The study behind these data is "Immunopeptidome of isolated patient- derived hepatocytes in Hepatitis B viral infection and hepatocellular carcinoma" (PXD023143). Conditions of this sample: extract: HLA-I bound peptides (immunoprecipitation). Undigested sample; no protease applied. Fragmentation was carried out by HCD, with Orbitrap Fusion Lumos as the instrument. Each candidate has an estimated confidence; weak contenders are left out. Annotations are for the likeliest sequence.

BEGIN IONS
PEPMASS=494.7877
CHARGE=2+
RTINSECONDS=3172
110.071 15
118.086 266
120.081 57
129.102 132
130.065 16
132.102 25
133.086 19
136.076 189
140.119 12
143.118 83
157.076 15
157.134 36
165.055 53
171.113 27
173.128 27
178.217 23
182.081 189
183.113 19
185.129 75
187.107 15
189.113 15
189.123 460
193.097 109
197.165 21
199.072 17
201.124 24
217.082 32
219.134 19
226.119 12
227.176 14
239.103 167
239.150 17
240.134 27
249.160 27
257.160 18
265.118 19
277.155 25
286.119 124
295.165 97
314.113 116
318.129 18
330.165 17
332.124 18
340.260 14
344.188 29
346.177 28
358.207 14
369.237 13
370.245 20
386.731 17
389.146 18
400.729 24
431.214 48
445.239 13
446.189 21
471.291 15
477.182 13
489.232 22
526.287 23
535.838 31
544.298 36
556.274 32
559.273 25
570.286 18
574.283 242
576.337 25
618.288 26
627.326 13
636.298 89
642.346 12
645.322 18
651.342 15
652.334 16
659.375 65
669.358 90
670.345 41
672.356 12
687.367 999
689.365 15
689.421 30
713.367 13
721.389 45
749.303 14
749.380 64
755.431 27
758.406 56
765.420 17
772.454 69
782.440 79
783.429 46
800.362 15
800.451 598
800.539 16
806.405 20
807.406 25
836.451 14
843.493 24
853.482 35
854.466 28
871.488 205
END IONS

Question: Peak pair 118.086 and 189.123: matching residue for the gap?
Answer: The gap amounts to 71.037; the matching residue is alanine (A) at residue mass 71.037.

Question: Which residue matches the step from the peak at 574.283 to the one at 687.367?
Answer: Taking the difference yields 113.084, in agreement with leucine or isoleucine (L/I), residue mass 113.084.

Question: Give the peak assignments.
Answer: 118.086 y1 +V, 189.123 y2 +A, 257.160 b2 +KQ, 358.207 b3 +T, 445.239 b4 +S, 574.283 b5 +E, 687.367 b6 +I, 344.188 b6^2, 800.451 b7 +L, 400.729 b7^2, 871.488 b8 +A, 171.113 y2-H2O, 239.150 b2-H2O, 240.134 b2-NH3, 556.274 b5-H2O, 669.358 b6-H2O, 670.345 b6-NH3, 782.440 b7-H2O, 783.429 b7-NH3, 853.482 b8-H2O, 854.466 b8-NH3, 659.375 a6, 772.454 a7, 843.493 a8, 157.134 internal LA-CO, 185.129 internal LA, 199.072 internal SE-H2O, 217.082 internal SE, 227.176 internal IL, 318.129 internal TSE, 330.165 internal SEI, 431.214 internal TSEI, 446.189 internal QTSE

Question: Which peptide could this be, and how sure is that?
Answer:
- KQTSEILAV - firm

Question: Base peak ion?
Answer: m/z 687.367 is due to b6, that is, the first 6 residues (KQTSEI), charge 1+.

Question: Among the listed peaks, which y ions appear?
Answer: y1 and y2.